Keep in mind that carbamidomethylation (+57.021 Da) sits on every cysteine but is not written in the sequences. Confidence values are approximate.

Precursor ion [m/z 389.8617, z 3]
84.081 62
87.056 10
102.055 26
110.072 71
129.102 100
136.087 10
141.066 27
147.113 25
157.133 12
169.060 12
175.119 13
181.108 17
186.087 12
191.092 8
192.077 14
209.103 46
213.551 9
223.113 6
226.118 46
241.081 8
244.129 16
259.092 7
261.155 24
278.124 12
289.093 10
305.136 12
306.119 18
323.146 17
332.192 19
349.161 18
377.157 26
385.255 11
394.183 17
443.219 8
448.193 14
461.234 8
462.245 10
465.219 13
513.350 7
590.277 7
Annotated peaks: 147.113 y1 +K | 261.155 y2 +N | 332.192 y3 +A | 461.234 y4 +E | 590.277 y5 +E | 186.087 b2 +AN | 394.183 b4 +AH | 465.219 b5 +A | 129.102 y1-18 | 244.129 y2-17 | 443.219 y4-18 | 169.060 b2-17 | 377.157 b4-17 | 448.193 b5-17 | 323.146 int NAH | 84.081 imm K-17 | 87.056 imm N | 102.055 imm E | 110.072 imm H
Best candidate: ANAHAIEEANK 98%
Elemental formula: C48H78N16O18
Theoretical neutral mass: 1166.5680 Da
Precursor error: -4.0 ppm
Taxon: Saccharomyces cerevisiae
Order taken from the database: A1-N2, A3-H4

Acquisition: Biological source: Saccharomyces cerevisiae. Conditions of this sample: medium: YPD. The digestion used trypsin. Source instrument: Q Exactive HF.